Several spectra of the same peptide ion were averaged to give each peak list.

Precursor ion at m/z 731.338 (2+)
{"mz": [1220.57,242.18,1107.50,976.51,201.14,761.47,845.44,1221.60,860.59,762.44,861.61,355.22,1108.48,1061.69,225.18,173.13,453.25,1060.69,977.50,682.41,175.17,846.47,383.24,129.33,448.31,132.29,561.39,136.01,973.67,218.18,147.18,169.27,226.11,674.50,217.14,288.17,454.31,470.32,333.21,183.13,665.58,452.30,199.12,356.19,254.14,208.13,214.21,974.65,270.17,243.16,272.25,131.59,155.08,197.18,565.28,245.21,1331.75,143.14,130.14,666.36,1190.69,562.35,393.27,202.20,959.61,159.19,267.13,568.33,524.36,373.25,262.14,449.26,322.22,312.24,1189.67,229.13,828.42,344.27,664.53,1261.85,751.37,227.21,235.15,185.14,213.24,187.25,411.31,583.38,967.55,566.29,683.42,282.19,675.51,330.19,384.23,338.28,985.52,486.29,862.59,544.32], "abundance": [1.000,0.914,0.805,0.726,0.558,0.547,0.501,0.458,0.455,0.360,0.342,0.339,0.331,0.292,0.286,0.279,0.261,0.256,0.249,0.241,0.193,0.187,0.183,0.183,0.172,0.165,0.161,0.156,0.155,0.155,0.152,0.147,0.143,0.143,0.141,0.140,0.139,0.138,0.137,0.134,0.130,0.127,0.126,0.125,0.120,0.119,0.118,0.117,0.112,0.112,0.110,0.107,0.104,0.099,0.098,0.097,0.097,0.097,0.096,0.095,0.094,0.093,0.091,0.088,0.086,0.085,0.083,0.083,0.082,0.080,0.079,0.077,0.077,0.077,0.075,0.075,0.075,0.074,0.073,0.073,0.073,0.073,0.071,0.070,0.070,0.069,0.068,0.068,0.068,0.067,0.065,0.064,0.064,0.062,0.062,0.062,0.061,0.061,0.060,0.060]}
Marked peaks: imm Y at 136.01 | y1 at 175.17 | a2 at 214.21 | b2-NH3 at 225.18 | b2 at 242.18 | y2 at 322.22 | b3-NH3 at 338.28 | b3 at 355.22 | y3 at 453.25 | b4 at 486.29 | y4 at 568.33 | y5 at 682.41 | y5 M+1 at 683.42 | y6-NH3 at 828.42 | y6 at 845.44 | y6 M+1 at 846.47 | y7 at 976.51 | y7 M+1 at 977.50 | y8 at 1107.50 | y8 M+1 at 1108.48 | y9 at 1220.57 | y9 M+1 at 1221.60
Interpretation: LQLMMYNDMFR (very high)
Theoretical neutral mass: 1460.6614 Da
Intensity explained: 41%
Residues the ladder does not order: L1-Q2

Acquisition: Organism: Zea mays. The spectra were recorded with HCD fragmentation. Fragment m/z values are accurate only to about 0.5.